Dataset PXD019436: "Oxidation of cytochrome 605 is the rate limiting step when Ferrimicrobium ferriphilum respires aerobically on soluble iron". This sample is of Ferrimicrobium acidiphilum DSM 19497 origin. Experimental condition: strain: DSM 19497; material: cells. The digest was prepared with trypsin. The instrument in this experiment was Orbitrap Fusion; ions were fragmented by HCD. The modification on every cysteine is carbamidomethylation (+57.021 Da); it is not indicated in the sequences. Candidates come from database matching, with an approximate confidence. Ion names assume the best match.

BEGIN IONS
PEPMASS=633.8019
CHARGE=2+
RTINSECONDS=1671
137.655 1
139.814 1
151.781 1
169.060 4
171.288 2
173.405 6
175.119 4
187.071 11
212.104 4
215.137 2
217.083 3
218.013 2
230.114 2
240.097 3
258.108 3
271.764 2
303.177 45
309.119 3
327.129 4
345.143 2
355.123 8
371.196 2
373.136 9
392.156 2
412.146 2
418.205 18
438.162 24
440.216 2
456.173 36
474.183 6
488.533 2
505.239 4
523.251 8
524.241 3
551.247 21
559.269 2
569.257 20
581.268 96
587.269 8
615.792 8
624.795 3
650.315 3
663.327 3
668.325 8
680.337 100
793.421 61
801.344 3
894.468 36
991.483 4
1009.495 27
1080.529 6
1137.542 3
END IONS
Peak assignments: 175.119 -> y1, 303.177 -> y2, 418.205 -> y3, 581.268 -> y4, 680.337 -> y5, 793.421 -> y6, 894.468 -> y7, 1009.495 -> y8, 1080.529 -> y9, 187.071 -> b2, 258.108 -> b3, 373.136 -> b4, 474.183 -> b5, 587.269 -> b6, 991.483 -> y8-H2O, 169.060 -> b2-H2O, 240.097 -> b3-H2O, 355.123 -> b4-H2O, 456.173 -> b5-H2O, 569.257 -> b6-H2O, 668.325 -> b7-H2O, 230.114 -> a3, 345.143 -> a4, 559.269 -> a6, 624.795 -> p-H2O^2, 215.137 -> int(TL), 217.083 -> int(DT)
Putative IDs: {"Q[+0.9840]GADTLVYDQR": "99%"}
Modified residues: deamidation on Q1
Molecular formula: C53H83N15O21
Theoretical neutral mass: 1265.5888 Da
Error: +0.4 ppm
Intensity explained: 82%
Bonds covered: 9 of 10